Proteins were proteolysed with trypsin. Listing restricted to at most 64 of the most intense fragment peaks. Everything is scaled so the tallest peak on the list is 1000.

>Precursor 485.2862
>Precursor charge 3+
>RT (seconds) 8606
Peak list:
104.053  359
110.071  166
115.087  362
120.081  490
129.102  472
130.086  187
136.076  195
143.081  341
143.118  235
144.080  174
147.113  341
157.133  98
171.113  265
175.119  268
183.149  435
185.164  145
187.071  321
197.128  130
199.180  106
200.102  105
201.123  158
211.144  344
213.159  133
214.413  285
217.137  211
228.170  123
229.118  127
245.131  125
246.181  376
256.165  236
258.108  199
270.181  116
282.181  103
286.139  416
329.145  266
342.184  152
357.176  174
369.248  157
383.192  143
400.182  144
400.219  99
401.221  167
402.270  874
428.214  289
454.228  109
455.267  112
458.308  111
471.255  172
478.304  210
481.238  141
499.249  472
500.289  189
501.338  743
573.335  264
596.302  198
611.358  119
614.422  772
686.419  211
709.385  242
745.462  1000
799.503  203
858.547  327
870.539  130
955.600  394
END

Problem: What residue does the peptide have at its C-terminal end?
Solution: The residue is lysine (K).

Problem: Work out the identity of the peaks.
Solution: 147.113 (y1+), 246.181 (y2+), 402.270 (y4+), 501.338 (y5+), 614.422 (y6+), 745.462 (y7+), 858.547 (y8+), 955.600 (y9+), 478.304 (y9++), 143.081 (b2+), 200.102 (b3+), 329.145 (b4+), 428.214 (b5+), 499.249 (b6+), 596.302 (b7+), 709.385 (b8+), 129.102 (y1-H2O+), 130.086 (y1-NH3+), 228.170 (y2-H2O+), 481.238 (b6-H2O+), 115.087 (a2+), 400.219 (a5+), 471.255 (a6+), 143.118 (VA-CO internal), 171.113 (VA internal), 183.149 (PL-CO internal), 185.164 (LV-CO internal), 187.071 (GE internal), 201.123 (EV-CO internal), 211.144 (PL internal), 213.159 (LV internal), 217.137 (LM-CO internal), 229.118 (EV internal), 245.131 (LM internal), 256.165 (VGV internal), 258.108 (AGE internal), 270.181 (LVG internal), 282.181 (APL internal), 286.139 (GEV internal), 342.184 (PLM internal), 357.176 (AGEV internal), 369.248 (LVGV internal), 401.221 (MLVG internal), 455.267 (PLML internal), 611.358 (PLMLVG internal), 104.053 (immonium M)

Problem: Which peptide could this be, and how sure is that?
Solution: AAGEVAPLMLVGVVK, confident

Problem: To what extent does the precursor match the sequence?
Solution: The expected m/z is 485.2864, making the error -0.4 ppm.

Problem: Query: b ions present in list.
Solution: b2, b3, b4, b5, b6, b7 and b8.

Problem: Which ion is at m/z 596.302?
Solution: At m/z 596.302: b7+, corresponding to the first 7 residues (AAGEVAP), charge 1+.

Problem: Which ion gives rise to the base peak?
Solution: Assignment for m/z 745.462: y7+, i.e. the last 7 residues (MLVGVVK), charge 1+.